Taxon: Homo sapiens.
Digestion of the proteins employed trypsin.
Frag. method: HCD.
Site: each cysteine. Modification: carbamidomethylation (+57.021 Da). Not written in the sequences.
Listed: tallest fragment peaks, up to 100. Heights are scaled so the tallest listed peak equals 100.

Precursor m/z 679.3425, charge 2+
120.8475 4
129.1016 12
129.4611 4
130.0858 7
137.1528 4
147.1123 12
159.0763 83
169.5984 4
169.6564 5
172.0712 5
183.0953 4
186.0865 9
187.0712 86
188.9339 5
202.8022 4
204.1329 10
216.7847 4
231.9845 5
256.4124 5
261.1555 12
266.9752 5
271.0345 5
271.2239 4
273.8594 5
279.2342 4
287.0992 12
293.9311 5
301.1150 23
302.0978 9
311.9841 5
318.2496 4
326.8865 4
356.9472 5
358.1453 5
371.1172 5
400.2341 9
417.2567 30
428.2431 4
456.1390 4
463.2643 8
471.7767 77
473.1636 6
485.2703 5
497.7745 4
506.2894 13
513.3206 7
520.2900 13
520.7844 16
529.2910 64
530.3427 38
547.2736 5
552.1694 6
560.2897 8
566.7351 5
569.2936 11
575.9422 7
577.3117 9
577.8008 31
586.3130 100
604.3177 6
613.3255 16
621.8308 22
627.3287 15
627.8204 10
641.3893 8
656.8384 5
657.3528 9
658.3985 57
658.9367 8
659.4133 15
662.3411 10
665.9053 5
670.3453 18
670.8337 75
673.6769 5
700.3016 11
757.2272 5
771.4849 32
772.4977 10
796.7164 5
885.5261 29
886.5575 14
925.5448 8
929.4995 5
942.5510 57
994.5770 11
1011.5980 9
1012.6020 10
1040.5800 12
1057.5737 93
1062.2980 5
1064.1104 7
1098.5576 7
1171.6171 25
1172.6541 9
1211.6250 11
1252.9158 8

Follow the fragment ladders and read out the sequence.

Neutral precursor mass: 1356.670 Da, from m/z 679.3425 at charge 2+.

y ladder as read from the C-terminus, with water plus a proton (19.018) as the base:
y1 147.1123: +128.0945 = K
y2 261.1555: +114.0432 = N
y3 417.2567: +156.1012 = R
y4 530.3427: +113.0860 = L/I
y5 658.3985: +128.0558 = Q
y6 771.4849: +113.0864 = L/I
y7 885.5261: +114.0412 = N
y8 942.5510: +57.0249 = G
y9 1057.5737: +115.0227 = tentatively D
y10 1171.6171: +114.0434 = N
Last y -> MH+ (whole peptide): 186.06 = a gap consistent with W, or A + D, or E + G

b ladder (N-terminus first), start = proton (1.007):
b(n) 187.0712: +186.0639 = a gap consistent with W, or A + D, or E + G
b(n) 301.1150: +114.0438 = N
b(n) 473.1636: +172.0486 = a gap consistent with D + G

So far the sequence reads (186.0639 Da)N(115.0227 Da)GNLQLRNK, with masses in place of the unread parts. L = Leu or Ile.

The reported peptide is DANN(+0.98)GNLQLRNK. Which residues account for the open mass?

The gap of 186.0639 is DA, calculated 186.064.
The gap of 115.0227 is N(+0.98), calculated 115.027.
Total: 1356.675 Da calculated, 1356.670 Da from the precursor.

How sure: confident
Peaks accounted for: 129.1016 (y1-H2O), 130.0858 (y1-NH3), 147.1123 (y1), 159.0763 (a2), 172.0712 (internal-GN), 186.0865 (internal-AN), 187.0712 (b2), 261.1555 (y2), 287.0992 (internal-NN(+0.98)G), 301.1150 (b3), 400.2341 (y3-NH3), 417.2567 (y3), 456.1390 (b5-NH3), 463.2643 (y8-NH3(2+)), 471.7767 (y8(2+)), 473.1636 (b5), 529.2910 (y9(2+)), 530.3427 (y4), 577.8008 (y10-NH3(2+)), 586.3130 (y10(2+)), 621.8308 (y11(2+)), 658.3985 (y5), 670.3453 (prec-H2O(2+)), 670.8337 (prec-NH3(2+)), 771.4849 (y6), 885.5261 (y7), 942.5510 (y8), 1057.5737 (y9), 1171.6171 (y10)